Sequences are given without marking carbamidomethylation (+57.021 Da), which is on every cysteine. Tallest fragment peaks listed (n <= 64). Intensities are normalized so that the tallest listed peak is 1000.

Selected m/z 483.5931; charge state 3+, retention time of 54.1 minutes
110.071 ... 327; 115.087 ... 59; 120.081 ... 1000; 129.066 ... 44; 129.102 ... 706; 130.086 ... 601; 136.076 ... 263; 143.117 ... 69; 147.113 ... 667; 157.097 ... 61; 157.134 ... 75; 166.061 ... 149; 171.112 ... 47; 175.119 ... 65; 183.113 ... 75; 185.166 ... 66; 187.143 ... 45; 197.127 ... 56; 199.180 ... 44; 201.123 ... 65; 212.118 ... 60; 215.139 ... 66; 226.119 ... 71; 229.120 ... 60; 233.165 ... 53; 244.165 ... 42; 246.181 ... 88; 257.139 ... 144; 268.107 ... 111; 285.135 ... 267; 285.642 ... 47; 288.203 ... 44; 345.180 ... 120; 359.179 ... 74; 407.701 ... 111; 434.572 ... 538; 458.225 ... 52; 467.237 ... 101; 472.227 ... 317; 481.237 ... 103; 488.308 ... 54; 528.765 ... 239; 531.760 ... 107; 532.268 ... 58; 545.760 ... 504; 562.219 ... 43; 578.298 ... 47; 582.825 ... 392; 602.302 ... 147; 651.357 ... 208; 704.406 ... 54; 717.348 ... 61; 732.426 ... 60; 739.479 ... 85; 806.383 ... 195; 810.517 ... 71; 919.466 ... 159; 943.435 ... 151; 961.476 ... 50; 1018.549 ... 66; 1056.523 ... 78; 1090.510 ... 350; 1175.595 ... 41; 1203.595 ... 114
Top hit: FHERFPFELVK
Reliability: 50%
Other candidates: FHERFPFEIVK (prob. 50%)
Interpreted peaks (top candidate):
110.071 imm H
120.081 imm F
129.102 y1-18
130.086 y1-17
147.113 y1
246.181 y2
257.139 a2
285.135 b2
285.642 b4(2+)
359.179 b5(2+)
407.701 b6(2+)
434.572 y10(3+)
472.227 b7-18(2+)
481.237 b7(2+)
488.308 y4
545.760 b8(2+)
582.825 y9(2+)
602.302 b9(2+)
651.357 y10(2+)
717.348 b5
732.426 y6
961.476 b7
1090.510 b8
1175.595 a9
1203.595 b9

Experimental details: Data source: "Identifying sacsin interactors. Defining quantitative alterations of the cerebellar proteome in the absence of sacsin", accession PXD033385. Species listed for the study: Homo sapiens and Mus musculus. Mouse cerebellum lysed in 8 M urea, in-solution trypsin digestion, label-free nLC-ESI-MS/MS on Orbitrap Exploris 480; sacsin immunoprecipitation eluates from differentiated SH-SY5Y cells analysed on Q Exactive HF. Sample conditions: strain: C57BL/6; material: cerebellum; genotype: Sacs knockout; extract: whole tissue lysate (8 M urea); method: Orbitrap Exploris 480. The proteins underwent trypsin digestion. Ions fragmented via HCD.